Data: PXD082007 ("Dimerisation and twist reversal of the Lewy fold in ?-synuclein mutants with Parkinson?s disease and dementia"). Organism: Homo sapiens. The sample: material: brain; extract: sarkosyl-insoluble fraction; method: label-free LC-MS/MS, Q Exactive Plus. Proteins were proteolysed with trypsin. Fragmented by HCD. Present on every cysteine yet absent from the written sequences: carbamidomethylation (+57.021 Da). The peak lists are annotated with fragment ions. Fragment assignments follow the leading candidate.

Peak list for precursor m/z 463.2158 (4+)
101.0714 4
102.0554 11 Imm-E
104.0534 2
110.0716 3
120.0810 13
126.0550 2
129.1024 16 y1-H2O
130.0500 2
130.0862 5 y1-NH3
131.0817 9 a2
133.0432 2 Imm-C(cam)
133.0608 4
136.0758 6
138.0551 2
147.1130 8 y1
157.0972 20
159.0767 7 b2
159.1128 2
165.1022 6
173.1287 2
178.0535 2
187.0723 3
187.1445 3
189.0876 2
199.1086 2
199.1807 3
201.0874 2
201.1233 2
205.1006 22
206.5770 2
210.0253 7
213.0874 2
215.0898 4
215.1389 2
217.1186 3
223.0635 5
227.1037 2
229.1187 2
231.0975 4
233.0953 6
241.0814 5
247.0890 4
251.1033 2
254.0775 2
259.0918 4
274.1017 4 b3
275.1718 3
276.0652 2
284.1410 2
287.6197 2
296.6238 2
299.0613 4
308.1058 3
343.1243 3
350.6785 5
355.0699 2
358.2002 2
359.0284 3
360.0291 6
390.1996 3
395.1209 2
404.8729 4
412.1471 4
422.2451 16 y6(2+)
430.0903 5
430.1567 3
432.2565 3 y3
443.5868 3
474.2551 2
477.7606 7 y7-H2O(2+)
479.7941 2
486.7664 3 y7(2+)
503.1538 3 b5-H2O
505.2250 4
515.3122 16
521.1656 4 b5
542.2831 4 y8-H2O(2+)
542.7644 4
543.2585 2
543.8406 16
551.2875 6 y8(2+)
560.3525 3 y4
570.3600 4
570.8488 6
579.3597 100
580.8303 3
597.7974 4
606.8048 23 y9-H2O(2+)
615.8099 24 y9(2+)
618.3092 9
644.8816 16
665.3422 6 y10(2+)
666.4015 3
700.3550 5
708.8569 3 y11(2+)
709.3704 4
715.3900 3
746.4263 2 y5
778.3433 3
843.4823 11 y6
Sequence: SADCSVEEEPWKREK
ID confidence: 99%
Mods: only the fixed ones
Precursor error: +1.5 ppm
Matched intensity: 29%
Backbone bonds with an ion: 12 of 14
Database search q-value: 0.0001
Organism: Homo sapiens
Order not fixed by the main ion series: S1-A2, R13-E14